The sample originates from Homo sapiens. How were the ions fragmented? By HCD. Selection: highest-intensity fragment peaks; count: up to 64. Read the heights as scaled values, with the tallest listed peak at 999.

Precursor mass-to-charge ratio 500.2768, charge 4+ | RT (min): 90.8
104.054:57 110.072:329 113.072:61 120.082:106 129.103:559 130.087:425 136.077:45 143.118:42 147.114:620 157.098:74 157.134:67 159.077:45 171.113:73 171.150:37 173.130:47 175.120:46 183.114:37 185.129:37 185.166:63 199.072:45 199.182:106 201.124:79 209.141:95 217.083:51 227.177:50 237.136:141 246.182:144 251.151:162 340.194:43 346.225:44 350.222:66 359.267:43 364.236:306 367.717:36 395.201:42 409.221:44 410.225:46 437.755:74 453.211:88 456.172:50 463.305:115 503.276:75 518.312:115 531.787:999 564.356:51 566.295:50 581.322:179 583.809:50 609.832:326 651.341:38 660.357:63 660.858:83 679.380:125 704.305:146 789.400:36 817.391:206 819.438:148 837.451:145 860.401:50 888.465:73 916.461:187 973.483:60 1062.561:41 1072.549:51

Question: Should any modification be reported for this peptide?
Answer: No modifications to list.

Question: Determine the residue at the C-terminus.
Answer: Lysine (K)

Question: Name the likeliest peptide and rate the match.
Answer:
1. LLHVTDTGVGMTREELVK (very strong, 99%)

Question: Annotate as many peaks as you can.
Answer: 104.054 -> M immonium, 110.072 -> H immonium, 129.103 -> y1-H2O, 130.087 -> y1-NH3, 147.114 -> y1, 157.098 -> internal GV, 159.077 -> internal TG, 173.130 -> internal VT-CO, 183.114 -> internal VT-H2O, 199.072 -> internal TD-H2O, 199.182 -> a2, 201.124 -> internal VT, 209.141 -> internal HV-CO, 217.083 -> internal TD, 227.177 -> b2, 237.136 -> internal HV, 246.182 -> y2, 251.151 -> internal LH, 340.194 -> b6(2+), 346.225 -> b3-H2O, 350.222 -> internal LHV, 359.267 -> y3, 364.236 -> b3, 410.225 -> b8-H2O(2+), 437.755 -> y7(2+), 453.211 -> internal HVTD, 463.305 -> b4, 503.276 -> y8(2+), 531.787 -> y9(2+), 564.356 -> b5, 581.322 -> y10(2+), 609.832 -> y11(2+), 660.357 -> y12(2+), 660.858 -> y12(2+) iso1, 679.380 -> b6, 819.438 -> b8-H2O, 837.451 -> b8, 1062.561 -> y9

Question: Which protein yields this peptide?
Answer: Endoplasmin (HSP90B1, P14625), residues 144 to 161.

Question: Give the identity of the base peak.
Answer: At m/z 531.787: y9(2+), corresponding to the last 9 residues (GMTREELVK), charge 2+.